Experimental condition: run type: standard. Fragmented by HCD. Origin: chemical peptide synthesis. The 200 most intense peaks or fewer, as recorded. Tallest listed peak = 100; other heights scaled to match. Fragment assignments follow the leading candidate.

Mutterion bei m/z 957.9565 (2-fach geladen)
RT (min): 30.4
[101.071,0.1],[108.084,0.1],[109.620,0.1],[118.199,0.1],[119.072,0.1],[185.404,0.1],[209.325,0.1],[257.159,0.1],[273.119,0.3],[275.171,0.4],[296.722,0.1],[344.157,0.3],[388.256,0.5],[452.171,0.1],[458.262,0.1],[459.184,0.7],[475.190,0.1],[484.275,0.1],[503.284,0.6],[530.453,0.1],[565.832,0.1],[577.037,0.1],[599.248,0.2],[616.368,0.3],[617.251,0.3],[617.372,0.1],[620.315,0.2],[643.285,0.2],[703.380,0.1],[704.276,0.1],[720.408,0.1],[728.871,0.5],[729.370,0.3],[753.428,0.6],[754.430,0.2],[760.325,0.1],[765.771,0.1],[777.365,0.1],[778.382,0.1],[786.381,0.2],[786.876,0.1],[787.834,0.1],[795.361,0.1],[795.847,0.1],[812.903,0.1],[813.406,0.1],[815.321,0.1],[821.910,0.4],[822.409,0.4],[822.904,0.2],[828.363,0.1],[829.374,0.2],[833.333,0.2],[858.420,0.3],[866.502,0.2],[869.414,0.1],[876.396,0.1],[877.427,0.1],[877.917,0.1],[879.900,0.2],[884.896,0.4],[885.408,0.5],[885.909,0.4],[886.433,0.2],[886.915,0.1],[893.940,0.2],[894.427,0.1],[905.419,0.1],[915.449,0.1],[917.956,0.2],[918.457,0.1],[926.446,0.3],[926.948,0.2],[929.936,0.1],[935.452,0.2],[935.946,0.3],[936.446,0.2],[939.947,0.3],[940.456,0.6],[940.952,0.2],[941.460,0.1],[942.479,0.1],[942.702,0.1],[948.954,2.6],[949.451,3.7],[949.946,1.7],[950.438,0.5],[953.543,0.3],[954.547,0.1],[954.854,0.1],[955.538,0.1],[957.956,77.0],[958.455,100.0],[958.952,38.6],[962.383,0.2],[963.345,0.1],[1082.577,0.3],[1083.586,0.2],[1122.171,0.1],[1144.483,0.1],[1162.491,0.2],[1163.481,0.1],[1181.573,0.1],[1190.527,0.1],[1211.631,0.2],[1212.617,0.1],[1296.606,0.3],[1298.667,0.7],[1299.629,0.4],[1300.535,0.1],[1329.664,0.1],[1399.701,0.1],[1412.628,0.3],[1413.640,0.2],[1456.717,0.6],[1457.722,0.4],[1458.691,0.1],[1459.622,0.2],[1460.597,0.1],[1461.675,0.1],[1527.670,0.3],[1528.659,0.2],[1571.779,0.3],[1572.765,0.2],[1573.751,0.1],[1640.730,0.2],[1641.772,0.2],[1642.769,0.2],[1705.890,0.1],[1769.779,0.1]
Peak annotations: y2 at 275.171, y3 at 388.256, y4 at 503.284, y5 at 616.368, y6 at 753.428, y7 at 866.502, y8 at 953.543, y9 at 1082.577, y10 at 1211.631, y11 at 1298.667, y12 at 1399.701, y13 at 1456.717, y13^2 at 728.871, y14 at 1571.779, y14^2 at 786.381, y15^2 at 821.910, b3 at 273.119, b4 at 344.157, b5 at 459.184, b7 at 617.251, b8 at 704.276, b9 at 833.333, b10 at 962.383, b12 at 1162.491, b14 at 1412.628, b15 at 1527.670, b16 at 1640.730, b17^2 at 884.896, y2-H2O at 257.159, y14-H2O^2 at 777.365, y15-H2O^2 at 812.903, y16-NH3^2 at 877.427, y17-H2O^2 at 905.419, b7-H2O at 599.248, b9-H2O at 815.321, b12-H2O at 1144.483, b17-NH3^2 at 876.396, precursor-H2O^2 at 948.954, precursor-NH3^2 at 949.451, precursor^2 at 957.956, imm Q at 101.071, y5 13C at 617.372, y13^2 13C at 729.370, y6 13C at 754.430, y14^2 13C at 786.876, y15-H2O^2 13C at 813.406, y15^2 13C at 822.409, y15^2 13C2 at 822.904, precursor-NH3^2 13C at 949.946, y8 13C at 954.547, precursor^2 13C at 958.455, precursor^2 13C2 at 958.952, y9 13C at 1083.586, b14 13C at 1413.640, y13 13C at 1457.722
Peptide candidates:
- SGQADGTSEESLHLDIQK | 99%
Modifications: none; Share of listed intensity explained: 95%; Backbone bonds with an ion: 15 of 17; Stretches of unproven order: S1-Q3